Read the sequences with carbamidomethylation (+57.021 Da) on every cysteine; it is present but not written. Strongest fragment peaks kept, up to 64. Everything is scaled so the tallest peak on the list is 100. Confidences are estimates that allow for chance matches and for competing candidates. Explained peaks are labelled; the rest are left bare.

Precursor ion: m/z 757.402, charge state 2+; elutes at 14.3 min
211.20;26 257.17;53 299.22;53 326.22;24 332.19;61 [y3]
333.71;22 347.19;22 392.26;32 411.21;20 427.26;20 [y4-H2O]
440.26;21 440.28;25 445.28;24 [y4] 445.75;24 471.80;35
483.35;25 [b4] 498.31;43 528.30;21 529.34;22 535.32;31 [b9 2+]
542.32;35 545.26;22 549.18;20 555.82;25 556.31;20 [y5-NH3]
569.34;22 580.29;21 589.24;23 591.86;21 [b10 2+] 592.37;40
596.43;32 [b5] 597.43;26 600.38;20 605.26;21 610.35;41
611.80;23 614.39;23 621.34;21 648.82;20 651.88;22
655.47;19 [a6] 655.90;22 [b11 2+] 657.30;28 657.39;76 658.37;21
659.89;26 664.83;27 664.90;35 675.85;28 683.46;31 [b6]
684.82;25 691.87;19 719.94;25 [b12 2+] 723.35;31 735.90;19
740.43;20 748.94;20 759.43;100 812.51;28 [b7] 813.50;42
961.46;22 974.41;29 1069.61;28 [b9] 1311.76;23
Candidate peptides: {"RVNLISEEQLQQG": "99%"}
Mods: none; Explained intensity: 21%; From protein: ATP-dependent bile acid permease (YBT1, P32386); Neutral mass: 1512.789 Da; Cleavage: one end was not made by the enzyme

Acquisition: The sample derives from Saccharomyces cerevisiae. Sample details: strain: BY4741; material: isolated vacuoles; genotype: wild type; time: stationary phase. The protease used was trypsin. Fragments were measured at unit resolution, so match them within 0.5 m/z.